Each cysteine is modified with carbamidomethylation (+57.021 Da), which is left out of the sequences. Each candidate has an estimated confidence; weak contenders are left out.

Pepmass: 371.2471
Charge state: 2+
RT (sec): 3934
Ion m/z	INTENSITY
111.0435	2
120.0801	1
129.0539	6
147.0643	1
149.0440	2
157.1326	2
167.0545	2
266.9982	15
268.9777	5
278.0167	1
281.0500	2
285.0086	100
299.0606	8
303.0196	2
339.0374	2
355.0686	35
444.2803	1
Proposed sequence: ALLPSLK (prob. 60%) / something else (prob. 40%)
Peak assignments:
mz,ion
157.1326,a(2)
444.2803,y(4)

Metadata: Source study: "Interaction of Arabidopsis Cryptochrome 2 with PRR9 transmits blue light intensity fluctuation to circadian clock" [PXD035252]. The sample was obtained from Arabidopsis thaliana. Digested with trypsin. The instrument was Orbitrap Fusion Lumos, and the fragmentation method was HCD.